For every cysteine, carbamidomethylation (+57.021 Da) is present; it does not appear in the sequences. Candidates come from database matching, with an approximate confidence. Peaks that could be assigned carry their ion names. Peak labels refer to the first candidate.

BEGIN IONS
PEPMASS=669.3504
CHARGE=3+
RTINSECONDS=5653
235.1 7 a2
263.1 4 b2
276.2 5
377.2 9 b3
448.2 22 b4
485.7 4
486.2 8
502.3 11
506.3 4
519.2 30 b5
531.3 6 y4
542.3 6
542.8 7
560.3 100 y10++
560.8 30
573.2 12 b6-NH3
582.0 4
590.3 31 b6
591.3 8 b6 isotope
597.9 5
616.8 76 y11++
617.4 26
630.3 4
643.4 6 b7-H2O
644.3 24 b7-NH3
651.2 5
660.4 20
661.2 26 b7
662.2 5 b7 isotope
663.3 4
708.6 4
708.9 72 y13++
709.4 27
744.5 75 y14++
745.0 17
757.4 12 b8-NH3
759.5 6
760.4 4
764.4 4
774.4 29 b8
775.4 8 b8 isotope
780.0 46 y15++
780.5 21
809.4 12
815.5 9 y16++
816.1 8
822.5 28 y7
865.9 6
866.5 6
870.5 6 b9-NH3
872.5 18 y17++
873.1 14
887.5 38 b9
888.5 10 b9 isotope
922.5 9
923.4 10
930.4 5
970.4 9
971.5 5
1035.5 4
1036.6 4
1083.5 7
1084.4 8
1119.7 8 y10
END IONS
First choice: DFNAAAAILPTVPHGELNR
Match probability: 98%
Modifications: none
Calculated monoisotopic mass: 2005.0381 Da
Cleavages seen: 10 of 18
Precursor neutral mass: 2005.029 Da

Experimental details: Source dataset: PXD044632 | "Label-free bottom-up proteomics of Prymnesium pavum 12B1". The sample comes from Prymnesium parvum. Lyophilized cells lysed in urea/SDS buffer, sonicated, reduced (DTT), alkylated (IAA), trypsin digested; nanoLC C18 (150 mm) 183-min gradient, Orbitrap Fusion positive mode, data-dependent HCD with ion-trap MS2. The digest was prepared with trypsin. The spectra come from Orbitrap Fusion, and fragmentation was by CID. Fragment tolerance: 0.5 m/z.